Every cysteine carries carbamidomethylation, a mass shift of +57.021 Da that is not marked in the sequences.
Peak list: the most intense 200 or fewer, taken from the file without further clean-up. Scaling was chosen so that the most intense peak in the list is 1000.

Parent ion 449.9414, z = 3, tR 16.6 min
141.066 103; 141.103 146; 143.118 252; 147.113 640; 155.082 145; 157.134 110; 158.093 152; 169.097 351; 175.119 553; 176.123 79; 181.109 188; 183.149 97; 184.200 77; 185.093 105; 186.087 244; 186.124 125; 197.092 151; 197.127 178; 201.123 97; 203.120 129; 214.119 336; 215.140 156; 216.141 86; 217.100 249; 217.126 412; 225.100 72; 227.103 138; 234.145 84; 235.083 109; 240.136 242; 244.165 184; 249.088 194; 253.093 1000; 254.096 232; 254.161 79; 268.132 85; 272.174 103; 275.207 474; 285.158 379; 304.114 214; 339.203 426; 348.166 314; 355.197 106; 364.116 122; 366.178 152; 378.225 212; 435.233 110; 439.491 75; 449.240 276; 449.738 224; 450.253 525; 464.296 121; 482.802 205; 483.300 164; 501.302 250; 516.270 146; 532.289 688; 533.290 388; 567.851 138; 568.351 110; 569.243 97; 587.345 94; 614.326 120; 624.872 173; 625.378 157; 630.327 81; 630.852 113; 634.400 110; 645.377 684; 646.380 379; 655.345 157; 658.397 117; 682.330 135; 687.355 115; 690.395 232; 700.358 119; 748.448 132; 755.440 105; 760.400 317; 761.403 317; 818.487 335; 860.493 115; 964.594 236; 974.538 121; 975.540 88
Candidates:
* VNAVPRPIPEKK - very high, 99%
Elemental formula: C61H106N18O16; Calculated mass: 1346.8034 Da; Mass error: -0.8 ppm; Matched intensity: 22%; Backbone bonds with an ion: 7 of 11; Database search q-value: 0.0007; Species: Bos taurus; Measured neutral mass: 1346.802 Da
Peak assignments:
147.113,y1
186.124,a2
197.092,b2-NH3
214.119,b2
268.132,b3-NH3
275.207,y2
285.158,b3
355.197,int. PEK
464.296,int. PRPI
482.802,y8++
483.300,y8++ isotope
501.302,y4
567.851,y10++
568.351,y10++ isotope
624.872,y11++
625.378,y11++ isotope
690.395,int. PRPIPE
964.594,y8

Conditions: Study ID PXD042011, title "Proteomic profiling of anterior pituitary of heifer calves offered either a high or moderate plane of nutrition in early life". The sample comes from Bos taurus. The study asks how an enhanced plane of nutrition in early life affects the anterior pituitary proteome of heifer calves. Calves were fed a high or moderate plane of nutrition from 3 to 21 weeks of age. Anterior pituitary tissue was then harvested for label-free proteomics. Sample details: material: anterior pituitary; time: 21 weeks of age. The protease here was trypsin. The peptide ions were fragmented by HCD; the mass spectrometer was Q Exactive HF.